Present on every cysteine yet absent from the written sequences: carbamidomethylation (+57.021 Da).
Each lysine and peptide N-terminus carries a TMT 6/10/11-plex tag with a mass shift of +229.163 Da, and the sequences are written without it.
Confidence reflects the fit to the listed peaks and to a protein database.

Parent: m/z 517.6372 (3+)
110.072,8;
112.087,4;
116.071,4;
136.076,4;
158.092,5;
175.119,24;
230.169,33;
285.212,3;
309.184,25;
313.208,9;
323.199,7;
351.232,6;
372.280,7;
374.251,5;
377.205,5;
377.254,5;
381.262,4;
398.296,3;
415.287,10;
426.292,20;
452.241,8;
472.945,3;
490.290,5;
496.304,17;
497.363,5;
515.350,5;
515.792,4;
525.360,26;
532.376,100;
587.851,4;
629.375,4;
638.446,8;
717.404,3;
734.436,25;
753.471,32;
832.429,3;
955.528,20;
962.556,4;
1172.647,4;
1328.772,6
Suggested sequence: M[+15.9949]LVLDSDKR (confidence 99%)
Mods: oxidation on M1 | Share of listed intensity explained: 71% | Backbone bonds with an ion: 5 of 8 | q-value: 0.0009 | Protein: Mitogen-activated protein kinase 14 (MAPK14, Q16539)
Explained peaks:
110.072,8 <n/a>;
112.087,4 <Imm-R-NH3>;
116.071,4 <n/a>;
136.076,4 <n/a>;
158.092,5 <y1-NH3>;
175.119,24 <y1>;
230.169,33 <whole tag>;
285.212,3 <n/a>;
309.184,25 <n/a>;
313.208,9 <n/a>;
323.199,7 <n/a>;
351.232,6 <n/a>;
372.280,7 <n/a>;
374.251,5 <n/a>;
377.205,5 <b1>;
377.254,5 <n/a>;
381.262,4 <n/a>;
398.296,3 <n/a>;
415.287,10 <n/a>;
426.292,20 <b2-CH4SO>;
452.241,8 <n/a>;
472.945,3 <n/a>;
490.290,5 <b2>;
496.304,17 <precursor-CH4SO+++>;
497.363,5 <n/a>;
515.350,5 <y2-NH3>;
515.792,4 <n/a>;
525.360,26 <b3-CH4SO>;
532.376,100 <y2>;
587.851,4 <y8++>;
629.375,4 <n/a>;
638.446,8 <b4-CH4SO>;
717.404,3 <y4-NH3>;
734.436,25 <y4>;
753.471,32 <b5-CH4SO>;
832.429,3 <y5-NH3>;
955.528,20 <b7-CH4SO>;
962.556,4 <n/a>;
1172.647,4 <n/a>;
1328.772,6 <n/a>

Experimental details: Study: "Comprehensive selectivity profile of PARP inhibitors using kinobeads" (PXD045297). Taxonomy: Homo sapiens. Protein digestion was performed with trypsin.